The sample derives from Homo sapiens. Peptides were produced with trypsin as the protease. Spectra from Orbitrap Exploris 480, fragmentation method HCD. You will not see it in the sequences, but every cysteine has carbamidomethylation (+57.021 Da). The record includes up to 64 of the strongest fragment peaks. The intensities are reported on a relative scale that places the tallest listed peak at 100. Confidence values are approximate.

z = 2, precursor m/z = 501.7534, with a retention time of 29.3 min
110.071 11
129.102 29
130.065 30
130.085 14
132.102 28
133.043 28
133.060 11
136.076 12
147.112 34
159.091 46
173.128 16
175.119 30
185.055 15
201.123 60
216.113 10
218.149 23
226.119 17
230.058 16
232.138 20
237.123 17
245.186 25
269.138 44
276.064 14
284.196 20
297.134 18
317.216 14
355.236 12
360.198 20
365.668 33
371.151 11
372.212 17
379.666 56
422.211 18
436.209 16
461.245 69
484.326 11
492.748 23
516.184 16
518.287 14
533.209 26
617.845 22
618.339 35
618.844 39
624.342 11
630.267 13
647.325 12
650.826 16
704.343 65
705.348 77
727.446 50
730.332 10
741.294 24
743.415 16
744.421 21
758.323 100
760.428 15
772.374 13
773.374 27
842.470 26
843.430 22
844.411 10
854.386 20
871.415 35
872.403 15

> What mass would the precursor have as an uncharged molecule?
1001.492 Da, where the mass equals 2 times (m/z − 1.00728).

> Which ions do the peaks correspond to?
132.102 → y1
133.043 → a1
245.186 → y2
276.064 → b2
355.236 → y3-H2O
371.151 → b6-NH3^2
379.666 → b6^2
436.209 → b7^2
492.748 → prec-H2O^2
516.184 → b4-NH3
533.209 → b4
630.267 → b5
727.446 → y6
730.332 → a6
741.294 → b6-NH3
758.323 → b6
842.470 → y7
854.386 → b7-NH3
871.415 → b7

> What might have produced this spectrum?
1) CDTRPQLL: secure, 99%

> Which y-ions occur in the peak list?
y1, y2, y6 and y7.

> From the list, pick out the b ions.
b2, b4, b5, b6 and b7.

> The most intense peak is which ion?
m/z 758.323 is labelled b6, which refers to the first 6 residues (CDTRPQ), charge 1+.

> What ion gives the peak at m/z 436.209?
m/z 436.209 is identified as b7^2, representing the first 7 residues (CDTRPQL), charge 2+.